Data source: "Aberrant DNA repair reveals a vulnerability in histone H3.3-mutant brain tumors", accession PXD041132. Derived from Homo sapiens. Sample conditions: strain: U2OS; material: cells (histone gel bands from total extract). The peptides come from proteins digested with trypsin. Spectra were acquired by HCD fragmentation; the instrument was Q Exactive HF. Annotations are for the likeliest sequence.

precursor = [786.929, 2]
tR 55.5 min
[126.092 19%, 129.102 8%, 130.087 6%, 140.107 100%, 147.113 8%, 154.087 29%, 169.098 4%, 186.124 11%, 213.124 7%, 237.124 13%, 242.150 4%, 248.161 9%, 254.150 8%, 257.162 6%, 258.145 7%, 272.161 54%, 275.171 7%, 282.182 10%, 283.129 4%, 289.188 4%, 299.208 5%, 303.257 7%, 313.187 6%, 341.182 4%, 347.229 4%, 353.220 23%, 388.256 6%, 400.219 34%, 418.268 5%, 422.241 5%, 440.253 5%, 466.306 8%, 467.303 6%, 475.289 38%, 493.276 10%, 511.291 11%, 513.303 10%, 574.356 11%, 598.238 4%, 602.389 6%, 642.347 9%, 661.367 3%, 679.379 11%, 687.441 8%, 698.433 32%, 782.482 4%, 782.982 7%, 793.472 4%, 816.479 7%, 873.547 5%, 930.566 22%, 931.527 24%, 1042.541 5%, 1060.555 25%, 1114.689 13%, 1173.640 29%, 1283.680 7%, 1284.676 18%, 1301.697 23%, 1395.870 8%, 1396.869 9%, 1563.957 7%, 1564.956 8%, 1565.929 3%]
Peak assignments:
y1-H2O	129.102
y1-NH3	130.087
y1	147.113
int. QL	242.150
b2-H2O	254.150
y2-H2O	257.162
y2-NH3	258.145
b2	272.161
y2	275.171
int. K(+56.03)Q	313.187
y3	388.256
b3	400.219
y4	475.289
b4	513.303
y5	574.356
b5	642.347
y6	687.441
y7	816.479
y9-H2O	1042.541
y9	1060.555
y10	1173.640
y11-H2O	1283.680
y11-NH3	1284.676
y11	1301.697
Candidates, best first:
#1 SK(+56.03)QLEDELVSLQK (probable, 90%)
Elemental formula: C68H117N17O25 | From protein: Tropomyosin alpha-1 chain (TPM1, P09493) | Species: Homo sapiens | Measured neutral mass: 1571.843 Da | Residues the ladder does not order: S1-K2